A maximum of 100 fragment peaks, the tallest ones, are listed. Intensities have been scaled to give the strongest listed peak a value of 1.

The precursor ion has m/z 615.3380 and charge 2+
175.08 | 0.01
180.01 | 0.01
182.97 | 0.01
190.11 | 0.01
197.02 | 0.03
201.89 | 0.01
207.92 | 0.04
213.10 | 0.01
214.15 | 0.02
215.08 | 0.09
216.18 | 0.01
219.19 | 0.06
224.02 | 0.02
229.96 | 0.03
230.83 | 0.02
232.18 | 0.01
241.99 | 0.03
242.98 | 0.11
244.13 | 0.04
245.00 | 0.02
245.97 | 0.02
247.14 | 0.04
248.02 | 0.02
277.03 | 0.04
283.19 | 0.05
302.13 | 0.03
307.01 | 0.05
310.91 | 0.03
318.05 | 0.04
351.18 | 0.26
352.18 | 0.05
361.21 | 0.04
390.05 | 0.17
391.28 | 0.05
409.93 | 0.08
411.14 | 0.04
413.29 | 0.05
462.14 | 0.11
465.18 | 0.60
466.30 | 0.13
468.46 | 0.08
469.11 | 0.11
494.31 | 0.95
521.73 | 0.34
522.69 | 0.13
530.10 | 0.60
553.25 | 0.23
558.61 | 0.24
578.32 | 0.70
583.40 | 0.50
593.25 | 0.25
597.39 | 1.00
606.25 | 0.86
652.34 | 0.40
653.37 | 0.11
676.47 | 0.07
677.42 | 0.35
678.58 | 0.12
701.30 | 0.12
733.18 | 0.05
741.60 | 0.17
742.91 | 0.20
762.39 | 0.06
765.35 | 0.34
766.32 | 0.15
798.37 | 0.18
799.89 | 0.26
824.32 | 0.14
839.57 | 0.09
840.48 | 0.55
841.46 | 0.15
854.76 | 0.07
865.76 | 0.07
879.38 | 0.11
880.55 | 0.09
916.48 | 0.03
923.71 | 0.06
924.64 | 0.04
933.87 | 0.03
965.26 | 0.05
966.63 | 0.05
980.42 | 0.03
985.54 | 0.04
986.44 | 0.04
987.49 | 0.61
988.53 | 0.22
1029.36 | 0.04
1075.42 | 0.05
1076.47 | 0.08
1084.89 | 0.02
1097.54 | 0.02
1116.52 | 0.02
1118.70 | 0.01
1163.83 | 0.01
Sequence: LEM(ox)YVLNPVK(+8)
Confidence: 0.99
Modified residues: oxidation on M3 and a heavy SILAC label on K10; Formula: C50[13C]6H92N10[15N]2O16S; Monoisotopic mass: 1228.6617 Da; Share of listed intensity explained: 53%; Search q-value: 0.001; Protein: Microtubule-associated protein 1B (MAP1B, P46821); Order not fixed by the main ion series: P8-V9
Assigned peaks: 215.08 [a2], 242.98 [b2], 351.18 [y3], 352.18 [y3 M+1], 390.05 [b3], 465.18 [y4], 466.30 [y4 M+1], 494.31 [y8^2], 553.25 [b4], 578.32 [y5], 606.25 [prec-18^2], 652.34 [b5], 653.37 [b5 M+1], 677.42 [y6], 678.58 [y6 M+1], 765.35 [b6], 766.32 [b6 M+1], 840.48 [y7], 841.46 [y7 M+1], 879.38 [b7], 987.49 [y8], 988.53 [y8 M+1], 1075.42 [b9], 1116.52 [y9]

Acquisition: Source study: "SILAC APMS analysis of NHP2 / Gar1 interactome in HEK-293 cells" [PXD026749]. Species sampled: Homo sapiens. Sample conditions: strain: HEK293 Flp-In T-REx; material: GFP-Trap immunoprecipitate from whole-cell extract; treatment: doxycycline induction of GFP-tagged bait; time: 3 h induction; extract: SDS-PAGE gel slices, in-gel trypsin digest; mixed silac conditions: parental control cells (light), GFP-NHP2 (medium), GFP-GAR1 (heavy). Enzymatic digestion was performed using trypsin. The spectra were recorded on LTQ Orbitrap Elite. Fragment m/z values are accurate only to about 0.5.